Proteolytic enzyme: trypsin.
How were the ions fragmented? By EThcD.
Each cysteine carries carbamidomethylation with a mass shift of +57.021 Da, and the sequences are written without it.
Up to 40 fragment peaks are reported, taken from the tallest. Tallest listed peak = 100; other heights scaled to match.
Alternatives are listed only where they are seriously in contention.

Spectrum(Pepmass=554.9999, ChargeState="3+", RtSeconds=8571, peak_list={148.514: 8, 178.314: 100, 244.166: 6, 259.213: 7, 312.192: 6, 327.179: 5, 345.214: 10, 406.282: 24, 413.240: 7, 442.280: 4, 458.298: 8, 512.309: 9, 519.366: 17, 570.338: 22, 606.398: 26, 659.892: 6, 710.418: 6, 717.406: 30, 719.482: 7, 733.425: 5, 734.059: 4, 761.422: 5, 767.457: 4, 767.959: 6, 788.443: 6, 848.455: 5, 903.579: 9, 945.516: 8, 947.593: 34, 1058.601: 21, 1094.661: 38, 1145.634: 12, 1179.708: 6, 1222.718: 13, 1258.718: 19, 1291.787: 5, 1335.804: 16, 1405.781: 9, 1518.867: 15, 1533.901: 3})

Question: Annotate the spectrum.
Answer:
ion	m/z
y2 +PK	244.166
y3 +T	345.214
y4 +I	458.298
y6 +FQ	733.425
y7 +D	848.455
z4	442.280
z5 +Q	570.338
z6 +F	717.406
z8 +LD	945.516
z9 +L	1058.601
z10 +S	1145.634
z11 +L	1258.718
z12 +F	1405.781
z13 +L	1518.867
b11^2	659.892
b12^2 +T	710.418
c2 +KL	259.213
c3 +F	406.282
c4 +L	519.366
c5 +S	606.398
c6 +L	719.482
c8 +LD	947.593
c9 +F	1094.661
c10 +Q	1222.718
c11 +I	1335.804
c13 +TP	1533.901
c13^2	767.457
int ITP	312.192
c13^2 iso1	767.959

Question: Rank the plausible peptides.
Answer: KLFLSLLDFQITPK
Posterior probability: 0.99
Not ruled out: none close

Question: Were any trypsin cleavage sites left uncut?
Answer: Total missed: 1 (after K1).

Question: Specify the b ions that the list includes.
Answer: b11 and b12.